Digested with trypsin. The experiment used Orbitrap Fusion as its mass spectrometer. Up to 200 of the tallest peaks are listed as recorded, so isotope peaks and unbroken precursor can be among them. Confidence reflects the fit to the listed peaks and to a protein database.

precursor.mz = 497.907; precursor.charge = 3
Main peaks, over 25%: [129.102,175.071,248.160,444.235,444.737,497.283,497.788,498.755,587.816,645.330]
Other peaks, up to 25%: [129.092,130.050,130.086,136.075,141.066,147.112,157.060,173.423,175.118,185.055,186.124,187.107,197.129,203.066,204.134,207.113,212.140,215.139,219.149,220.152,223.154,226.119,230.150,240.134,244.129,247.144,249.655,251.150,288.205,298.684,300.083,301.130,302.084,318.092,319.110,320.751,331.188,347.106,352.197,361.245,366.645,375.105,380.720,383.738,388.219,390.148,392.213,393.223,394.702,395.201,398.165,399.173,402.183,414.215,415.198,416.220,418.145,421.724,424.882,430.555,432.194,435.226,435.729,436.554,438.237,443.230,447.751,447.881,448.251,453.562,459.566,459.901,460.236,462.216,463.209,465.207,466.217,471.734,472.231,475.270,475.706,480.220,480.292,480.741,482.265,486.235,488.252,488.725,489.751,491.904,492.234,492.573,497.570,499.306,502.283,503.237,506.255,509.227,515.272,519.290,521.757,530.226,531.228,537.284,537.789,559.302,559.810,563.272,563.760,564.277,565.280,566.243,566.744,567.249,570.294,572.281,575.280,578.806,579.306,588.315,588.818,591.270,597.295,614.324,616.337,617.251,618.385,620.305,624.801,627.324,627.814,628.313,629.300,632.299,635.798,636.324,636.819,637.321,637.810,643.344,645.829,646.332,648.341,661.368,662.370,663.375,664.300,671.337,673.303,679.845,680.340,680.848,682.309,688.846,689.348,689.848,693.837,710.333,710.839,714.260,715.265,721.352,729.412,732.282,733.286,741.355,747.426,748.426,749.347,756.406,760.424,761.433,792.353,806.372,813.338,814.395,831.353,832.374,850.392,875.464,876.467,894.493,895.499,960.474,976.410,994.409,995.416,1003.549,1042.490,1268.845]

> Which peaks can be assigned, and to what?
y1 +K at 147.11 | y2 +T at 248.16 | y3 +L at 361.25 | y4(2+) +H at 249.66 | y5 +Y at 661.37 | y5(2+) at 331.19 | y6 +V at 760.42 | y6(2+) at 380.72 | y7 +D at 875.46 | y7(2+) at 438.24 | y8 +K at 1003.55 | y8(2+) at 502.28 | y9(2+) +N at 559.30 | y10(2+) +G at 587.82 | y10(3+) at 392.21 | y11(2+) +D at 645.33 | y11(3+) at 430.56 | y12(2+) +S at 688.85 | y12(3+) at 459.57 | b2 +DS at 203.07 | b3 +D at 318.09 | b6 +GNK at 617.25 | b7 +D at 732.28 | b7(2+) at 366.65 | b8 +V at 831.35 | b9 +Y at 994.41 | b10(2+) +H at 566.24 | b12(2+) +LT at 673.30 | y1-18 at 129.10 | y1-17 at 130.09 | y2-18 at 230.15 | y4-18 at 480.29 | y10-18(2+) at 578.81 | y10-17(2+) at 579.31 | y11-18(2+) at 636.32 | y11-17(2+) at 636.82 | y12-18(2+) at 679.85 | b2-18 at 185.06 | b3-18 at 300.08 | b7-18 at 714.26 | b8-18 at 813.34 | b9-18 at 976.41 | b12-18(2+) at 664.30 | a2 at 175.07 | p-18(3+) at 491.90 | internal LT-18 at 197.13 | internal LT at 215.14 | internal HL-28 at 223.15 | internal KD at 244.13 | internal HL at 251.15 | internal YH at 301.13 | internal HLT at 352.20 | internal YHL at 414.22 | internal DGNK at 415.20 | imm Y at 136.08 | y12(3+) 13C at 459.90 | y12(3+) 13C2 at 460.24 | p-18(3+) 13C at 492.23 | p-18(3+) 13C2 at 492.57 | b10(2+) 13C at 566.74 | b10(2+) 13C2 at 567.25 | y10(2+) 13C at 588.32 | y10(2+) 13C2 at 588.82 | y11-17(2+) 13C at 637.32 | y11(2+) 13C at 645.83 | y11(2+) 13C2 at 646.33 | y5 13C at 662.37 | y5 13C2 at 663.38 | y12-18(2+) 13C at 680.34 | y12-18(2+) 13C2 at 680.85 | y12(2+) 13C at 689.35 | y12(2+) 13C2 at 689.85 | b7-18 13C at 715.27 | b7 13C at 733.29 | y6 13C at 761.43 | y7 13C at 876.47 | b9 13C at 995.42

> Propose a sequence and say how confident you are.
DSDGNKDVYHLTK - 99%